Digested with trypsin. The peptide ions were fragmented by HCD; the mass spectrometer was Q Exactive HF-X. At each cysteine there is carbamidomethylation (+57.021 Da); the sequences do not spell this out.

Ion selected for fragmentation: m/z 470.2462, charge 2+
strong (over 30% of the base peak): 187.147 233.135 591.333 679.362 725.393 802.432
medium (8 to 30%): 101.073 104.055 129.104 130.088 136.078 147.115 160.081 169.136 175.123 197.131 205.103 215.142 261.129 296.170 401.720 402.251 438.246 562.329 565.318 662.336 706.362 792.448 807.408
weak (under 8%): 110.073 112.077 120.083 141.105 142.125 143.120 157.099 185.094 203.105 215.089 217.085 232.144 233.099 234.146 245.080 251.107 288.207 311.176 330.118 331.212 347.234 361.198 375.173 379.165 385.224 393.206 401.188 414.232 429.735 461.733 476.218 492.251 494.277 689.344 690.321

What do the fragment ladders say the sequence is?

The precursor appears at m/z 470.2462 with charge 2+; its neutral mass is 938.478 Da.

The y series goes from the C-terminus, and its starting value is water plus a proton (19.018):
y1 175.123: +156.105 = R
y2 288.207: +113.084 = L/I
y3 402.251: +114.044 = N
y4 565.318: +163.067 = Y
y5 679.362: +114.044 = N
y6 792.448: +113.086 = L/I
Final y -> MH+: 147.04 = M(+15.99)

b ions: N-terminus first, starting mass one proton (1.007):
b2 261.129: +260.122 = a gap consistent with L/I + M(+15.99), or P + Y
b3 375.173: +114.044 = N

M(ox)LNYNIR is the matched peptide, and its calculated mass is 938.464 Da. The masses do not tell L from I, so that choice is not read from the ladders.

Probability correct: 0.99
Ions assigned:
175.123 y(1)+
288.207 y(2)+
402.251 y(3)+
565.318 y(4)+
679.362 y(5)+
792.448 y(6)+
261.129 b(2)+
375.173 b(3)+
385.224 y(3)-NH3+
662.336 y(5)-NH3+
197.131 b(2)-CH4SO+
311.176 b(3)-CH4SO+
233.135 a(2)+
438.246 p-CH4SO++
461.733 p-NH3++
104.055 immonium M
136.078 immonium Y